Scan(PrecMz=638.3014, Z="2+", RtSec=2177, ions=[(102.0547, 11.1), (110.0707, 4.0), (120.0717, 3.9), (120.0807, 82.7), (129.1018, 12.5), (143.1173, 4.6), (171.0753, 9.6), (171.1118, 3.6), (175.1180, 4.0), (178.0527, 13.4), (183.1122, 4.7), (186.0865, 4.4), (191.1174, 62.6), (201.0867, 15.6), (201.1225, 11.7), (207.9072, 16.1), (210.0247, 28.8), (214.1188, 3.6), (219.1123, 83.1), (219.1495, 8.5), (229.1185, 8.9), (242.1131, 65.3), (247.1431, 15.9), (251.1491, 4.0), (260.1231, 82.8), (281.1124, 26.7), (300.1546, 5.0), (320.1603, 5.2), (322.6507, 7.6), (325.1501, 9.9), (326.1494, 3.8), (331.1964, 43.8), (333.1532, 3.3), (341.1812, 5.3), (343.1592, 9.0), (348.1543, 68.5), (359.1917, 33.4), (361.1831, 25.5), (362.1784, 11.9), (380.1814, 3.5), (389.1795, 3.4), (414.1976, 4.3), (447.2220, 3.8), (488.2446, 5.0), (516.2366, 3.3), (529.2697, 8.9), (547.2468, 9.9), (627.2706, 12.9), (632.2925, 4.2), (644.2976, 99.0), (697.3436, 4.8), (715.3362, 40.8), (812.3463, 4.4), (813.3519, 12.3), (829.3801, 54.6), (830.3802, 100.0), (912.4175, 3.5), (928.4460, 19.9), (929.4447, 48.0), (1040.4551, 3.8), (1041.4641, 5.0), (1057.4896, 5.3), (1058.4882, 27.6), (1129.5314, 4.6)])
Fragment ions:
102.0547 Imm-E
120.0807 Imm-F
186.0865 int. NA
191.1174 a2
201.0867 int. AE
201.1225 int. EV-CO
214.1188 int. VN
219.1123 b2
229.1185 int. EV
300.1546 int. AEV
320.1603 a3
322.6507 y6²⁺
325.1501 int. EVN-H2O
343.1592 int. EVN
348.1543 b3
361.1831 y3
414.1976 int. AEVN
447.2220 b4
547.2468 y5
627.2706 y6-NH3
644.2976 y6
715.3362 y7
812.3463 y8-NH3
829.3801 y8
928.4460 y9
1040.4551 y10-NH3
1057.4896 y10
First choice: FAEVNAPGEARD
Reliability: secure, 99%
PTMs: none; Formula: C54H82N16O20; Theoretical neutral mass: 1274.5891 Da; Precursor error: -0.7 ppm; Explained intensity: 51%; Cleavages seen: 7 of 11; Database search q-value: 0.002; Measured neutral mass: 1274.588 Da; Residues whose order the peaks leave open: F1-A2, G8-E9, A10-D12

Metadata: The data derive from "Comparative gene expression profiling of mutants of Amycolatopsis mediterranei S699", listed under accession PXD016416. Taxonomy: Amycolatopsis mediterranei S699. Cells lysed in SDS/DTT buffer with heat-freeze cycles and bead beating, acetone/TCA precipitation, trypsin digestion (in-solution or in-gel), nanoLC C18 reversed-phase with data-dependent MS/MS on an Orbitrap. Proteins were cut into peptides with trypsin. The instrument in this experiment was Q Exactive.